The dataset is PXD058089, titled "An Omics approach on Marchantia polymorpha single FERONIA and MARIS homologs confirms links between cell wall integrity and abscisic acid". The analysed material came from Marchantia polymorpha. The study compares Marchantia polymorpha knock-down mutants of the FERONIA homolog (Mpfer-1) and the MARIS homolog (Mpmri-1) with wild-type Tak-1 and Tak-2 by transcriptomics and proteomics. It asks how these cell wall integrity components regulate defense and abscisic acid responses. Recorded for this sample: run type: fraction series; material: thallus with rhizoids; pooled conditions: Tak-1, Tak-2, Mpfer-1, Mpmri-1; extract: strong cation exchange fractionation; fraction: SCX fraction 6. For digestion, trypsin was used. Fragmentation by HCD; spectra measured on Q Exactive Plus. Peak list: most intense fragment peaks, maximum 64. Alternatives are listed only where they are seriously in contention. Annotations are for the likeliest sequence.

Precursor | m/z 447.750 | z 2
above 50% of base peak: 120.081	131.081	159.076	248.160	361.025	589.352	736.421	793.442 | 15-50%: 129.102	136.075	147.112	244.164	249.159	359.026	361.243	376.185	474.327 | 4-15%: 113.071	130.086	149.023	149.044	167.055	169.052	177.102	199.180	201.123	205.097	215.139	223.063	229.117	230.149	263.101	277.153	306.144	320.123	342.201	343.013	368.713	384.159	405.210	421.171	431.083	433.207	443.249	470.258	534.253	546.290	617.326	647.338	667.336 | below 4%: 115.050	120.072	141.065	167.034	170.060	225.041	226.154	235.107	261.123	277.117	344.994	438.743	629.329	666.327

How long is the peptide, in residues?
It has 8 residues.

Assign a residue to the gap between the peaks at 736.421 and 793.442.
They sit 57.021 apart, and that matches glycine (G) (residue mass 57.021).

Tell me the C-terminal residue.
K (lysine).

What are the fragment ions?
y(1) +K 147.112, y(2) +T 248.160, y(3) +I 361.243, y(4) +I 474.327, y(5) +D 589.352, y(6) +F 736.421, y(6)(2+) 368.713, y(7) +G 793.442, b(2) +TG 159.076, b(3) +F 306.144, b(4) +D 421.171, b(5) +I 534.253, b(6) +I 647.338, y(1)-H2O 129.102, y(1)-NH3 130.086, y(2)-H2O 230.149, b(2)-H2O 141.065, b(6)-H2O 629.329, a(2) 131.081, parent-H2O(2+) 438.743, internal GF-CO 177.102, internal DI-CO 201.123, internal GF 205.097, internal IT 215.139, internal DI 229.117, internal FD-CO 235.107, internal FD 263.101, internal GFD 320.123, internal DII 342.201, internal FDI 376.185, internal GFDI 433.207, internal DIIT 443.249, immonium F 120.081

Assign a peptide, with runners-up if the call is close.
TGFDIITK (99%)

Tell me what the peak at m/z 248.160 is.
The peak at m/z 248.160 is assigned to y(2), which represents the last 2 residues (TK), charge 1+.